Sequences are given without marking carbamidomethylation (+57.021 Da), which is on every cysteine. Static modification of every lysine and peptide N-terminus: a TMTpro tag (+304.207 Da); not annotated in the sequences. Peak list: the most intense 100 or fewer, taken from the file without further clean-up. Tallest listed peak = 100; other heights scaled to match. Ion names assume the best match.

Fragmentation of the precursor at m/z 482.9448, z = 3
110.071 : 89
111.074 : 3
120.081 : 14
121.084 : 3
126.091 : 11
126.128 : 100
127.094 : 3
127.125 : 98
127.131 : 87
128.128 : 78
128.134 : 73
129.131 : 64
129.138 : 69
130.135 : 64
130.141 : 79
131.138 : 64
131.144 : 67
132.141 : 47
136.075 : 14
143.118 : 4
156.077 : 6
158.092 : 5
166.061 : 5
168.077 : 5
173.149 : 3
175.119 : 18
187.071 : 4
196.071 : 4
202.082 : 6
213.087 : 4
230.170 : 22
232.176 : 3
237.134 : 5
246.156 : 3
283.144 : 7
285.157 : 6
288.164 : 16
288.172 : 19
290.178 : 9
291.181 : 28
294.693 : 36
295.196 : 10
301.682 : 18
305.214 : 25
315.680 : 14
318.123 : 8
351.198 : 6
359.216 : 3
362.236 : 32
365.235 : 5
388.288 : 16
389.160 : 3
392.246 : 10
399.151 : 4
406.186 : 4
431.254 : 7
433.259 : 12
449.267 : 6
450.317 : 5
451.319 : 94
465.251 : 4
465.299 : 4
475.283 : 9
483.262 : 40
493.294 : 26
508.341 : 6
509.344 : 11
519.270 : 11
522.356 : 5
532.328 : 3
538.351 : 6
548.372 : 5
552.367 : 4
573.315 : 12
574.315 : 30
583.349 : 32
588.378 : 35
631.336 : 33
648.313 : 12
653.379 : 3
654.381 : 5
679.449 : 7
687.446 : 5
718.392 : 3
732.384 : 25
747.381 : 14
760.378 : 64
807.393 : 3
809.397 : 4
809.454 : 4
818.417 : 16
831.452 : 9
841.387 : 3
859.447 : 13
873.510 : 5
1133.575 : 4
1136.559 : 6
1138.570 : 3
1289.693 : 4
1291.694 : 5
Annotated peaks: 451.32 is y_1; 588.38 is y_2; 294.69 is y_2^2+; 687.45 is y_3; 873.51 is y_5; 362.24 is b_1; 574.32 is b_3; 631.34 is b_4; 760.38 is b_5; 859.45 is b_6; 732.38 is a_5; 831.45 is a_6; 399.15 is PDGE internal; 110.07 is imm. H; 305.21 is tag ion; 126.13 is reporter; 127.13 is reporter; 127.13 is reporter; 128.13 is reporter; 128.13 is reporter; 129.13 is reporter; 129.14 is reporter; 130.14 is reporter; 130.14 is reporter; 131.14 is reporter; 131.14 is reporter; 132.14 is reporter; 111.07 is imm. H isotope; 295.20 is y_2^2+ isotope
Assignment: GPDGEVHK
Confidence: almost certain, 99%
Calculated mass: 1445.8124 Da
Precursor error: +0.1 ppm
Share of listed intensity explained: 69%
Cleavages seen: 6 of 7
Order taken from the database: P2-D3
Likely also present: STHAVELACR/3 at m/z 483.26, with 175.12 is y_1; 406.19 is y_3; 493.29 is b_2; 519.27 is y_4; 648.31 is y_5; 747.38 is y_6; 818.42 is y_7

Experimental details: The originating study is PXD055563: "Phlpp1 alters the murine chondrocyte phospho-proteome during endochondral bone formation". The sample originates from Mus musculus. Sample conditions: material: chondrocytes; extract: total protein (unenriched); fraction: 09. Digested with trypsin. Run on Orbitrap Fusion Lumos.